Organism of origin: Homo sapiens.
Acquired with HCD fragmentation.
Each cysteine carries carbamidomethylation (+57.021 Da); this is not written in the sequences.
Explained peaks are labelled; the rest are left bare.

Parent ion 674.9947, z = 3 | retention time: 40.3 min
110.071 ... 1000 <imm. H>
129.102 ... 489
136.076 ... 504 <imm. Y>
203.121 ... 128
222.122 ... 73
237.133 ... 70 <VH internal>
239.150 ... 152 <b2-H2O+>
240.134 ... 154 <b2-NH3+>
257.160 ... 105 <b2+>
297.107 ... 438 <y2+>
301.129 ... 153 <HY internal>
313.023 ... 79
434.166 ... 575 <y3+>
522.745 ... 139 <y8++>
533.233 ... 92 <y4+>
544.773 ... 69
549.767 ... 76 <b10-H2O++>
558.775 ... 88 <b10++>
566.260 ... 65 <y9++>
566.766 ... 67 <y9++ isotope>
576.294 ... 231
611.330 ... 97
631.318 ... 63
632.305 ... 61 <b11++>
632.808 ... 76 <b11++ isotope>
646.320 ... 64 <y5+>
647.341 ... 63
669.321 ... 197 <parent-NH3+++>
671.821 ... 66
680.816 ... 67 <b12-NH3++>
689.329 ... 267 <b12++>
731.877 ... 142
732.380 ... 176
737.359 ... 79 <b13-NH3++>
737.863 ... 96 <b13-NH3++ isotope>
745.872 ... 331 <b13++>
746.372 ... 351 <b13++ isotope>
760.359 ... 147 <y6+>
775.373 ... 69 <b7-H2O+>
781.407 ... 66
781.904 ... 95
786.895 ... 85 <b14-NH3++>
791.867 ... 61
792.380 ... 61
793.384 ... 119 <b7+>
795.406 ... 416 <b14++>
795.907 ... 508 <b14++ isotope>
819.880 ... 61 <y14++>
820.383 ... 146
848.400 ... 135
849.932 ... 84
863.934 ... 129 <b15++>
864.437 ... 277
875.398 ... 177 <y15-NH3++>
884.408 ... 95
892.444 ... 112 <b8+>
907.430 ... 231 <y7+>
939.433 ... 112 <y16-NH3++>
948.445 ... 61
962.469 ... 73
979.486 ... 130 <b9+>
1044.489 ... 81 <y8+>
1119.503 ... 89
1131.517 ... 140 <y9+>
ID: KQQGYSTVSHFNIVHYD
Est. probability: 99%
Chemical formula: C91H131N25O28
Precursor mass error: +1.3 ppm
Intensity explained: 73%
Cleavages seen: 11 of 16
Protein match: E3 ubiquitin-protein ligase UBR4 (UBR4, Q5T4S7)
Precursor neutral mass: 2021.962 Da